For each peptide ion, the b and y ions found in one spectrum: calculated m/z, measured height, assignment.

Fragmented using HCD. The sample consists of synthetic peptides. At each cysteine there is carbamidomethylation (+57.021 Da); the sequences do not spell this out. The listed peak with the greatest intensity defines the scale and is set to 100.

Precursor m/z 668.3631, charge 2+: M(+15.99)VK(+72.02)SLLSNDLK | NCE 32
147.113 62 y1
247.111 66 b2
260.197 26 y2
324.175 13 b5^2
345.195 5 y6^2
380.717 3 b6^2
424.233 28 b7^2
447.227 100 b3
489.267 10 y4
534.259 11 b4
576.299 49 y5
689.383 42 y6
760.427 2 b6
802.467 23 y7
847.459 10 b7
889.499 55 y8
1089.615 37 y9
1188.683 21 y10
1189.613 5 b10

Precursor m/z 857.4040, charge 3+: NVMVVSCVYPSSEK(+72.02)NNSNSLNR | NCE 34
175.119 100 y1
214.119 92 b2
289.162 27 y2
345.159 73 b3
444.228 47 b4
489.278 31 y4
543.296 27 b5
690.353 52 y6
759.861 48 y13^2
804.396 21 y7
841.392 19 y14^2
918.439 67 y8
1118.555 54 y9
1247.597 33 y10
1323.607 48 b12
1421.661 29 y12
1518.714 71 y13
1681.778 21 y14

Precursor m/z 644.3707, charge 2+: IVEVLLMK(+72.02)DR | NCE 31
175.119 100 y1
213.160 67 b2
290.146 8 y2
342.202 60 b3
367.697 1 y5^2
424.239 6 y6^2
441.271 27 b4
490.262 34 y3
554.355 7 b5
621.302 37 y4
667.439 1 b6
734.387 55 y5
798.479 1 b7
847.471 52 y6
946.539 28 y7
998.595 1 b8
1075.582 79 y8
1174.650 11 y9

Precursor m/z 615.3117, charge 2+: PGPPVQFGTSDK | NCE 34
147.113 26 y1
155.081 35 b2
252.134 7 b3
262.140 5 y2
349.172 5 y3
448.255 5 b5
450.219 12 y4
489.748 17 y9^2
507.241 12 y5
538.275 100 y10^2
566.785 3 y11^2
576.314 2 b6
654.309 22 y6
782.368 16 y7
881.436 11 y8
978.489 76 y9
1075.542 13 y10
1132.563 26 y11

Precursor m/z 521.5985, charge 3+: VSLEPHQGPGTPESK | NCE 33
147.113 9 y1
187.108 22 b2
234.145 42 y2
460.240 46 y4
519.254 36 y10^2
561.288 4 y5
567.781 100 y11^2
618.309 4 y6
632.302 6 y12^2
688.844 8 y13^2
715.362 18 y7
732.360 34 y14^2
772.384 42 y8
900.442 16 y9
1037.501 7 y10
1134.554 20 y11
1263.596 2 y12